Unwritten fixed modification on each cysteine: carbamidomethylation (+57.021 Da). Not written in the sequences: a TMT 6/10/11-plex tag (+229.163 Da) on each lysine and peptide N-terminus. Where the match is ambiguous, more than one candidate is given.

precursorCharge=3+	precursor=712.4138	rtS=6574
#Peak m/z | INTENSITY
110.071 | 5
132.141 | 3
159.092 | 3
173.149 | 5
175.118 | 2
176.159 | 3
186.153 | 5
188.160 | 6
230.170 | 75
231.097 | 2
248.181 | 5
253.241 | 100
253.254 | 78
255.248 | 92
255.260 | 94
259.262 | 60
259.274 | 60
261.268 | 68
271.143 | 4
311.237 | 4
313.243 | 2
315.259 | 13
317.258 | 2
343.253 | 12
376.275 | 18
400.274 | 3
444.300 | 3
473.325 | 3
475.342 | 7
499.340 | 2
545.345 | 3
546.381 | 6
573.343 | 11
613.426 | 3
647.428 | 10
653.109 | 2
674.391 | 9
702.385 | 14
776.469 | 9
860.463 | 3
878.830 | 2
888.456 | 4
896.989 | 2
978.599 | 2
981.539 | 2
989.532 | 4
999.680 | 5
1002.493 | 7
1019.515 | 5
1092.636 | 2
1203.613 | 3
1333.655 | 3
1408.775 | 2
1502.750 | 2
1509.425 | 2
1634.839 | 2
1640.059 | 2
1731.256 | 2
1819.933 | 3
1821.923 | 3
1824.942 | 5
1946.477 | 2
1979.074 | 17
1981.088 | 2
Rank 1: LTEEWNKETAVK (90%)
Modifications: only the fixed ones
Share of listed intensity explained: 22%
Cleavages seen: 10 of 11
Protein: Small ribosomal subunit protein mS26 (MGAL_10B042736, A0A8B6G6M6)
Neutral mass: 2134.220 Da
Residues the ladder does not order: N6-K7
Annotated peaks: 159.09: imm. W, 230.17: cleaved tag, 315.26: a1, 343.25: b1, 376.28: y1, 444.30: b2, 475.34: y2, 545.35: a3, 546.38: y3, 573.34: b3, 647.43: y4, 674.39: a4, 702.39: b4, 776.47: y5, 888.46: b5, 896.99: y11^2+

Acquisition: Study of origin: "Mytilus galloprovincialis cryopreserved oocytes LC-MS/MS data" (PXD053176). This one is from Mytilus galloprovincialis. Sample conditions: material: oocytes; multiplexed conditions: seawater control, DMSO 1.5 M, ethylene glycol 1.5 M, each cryoprotectant with flash freezing or monitored slow freezing; fraction: 5. The digesting enzyme was trypsin. The mass spectrometer used for acquisition was LTQ Orbitrap Elite.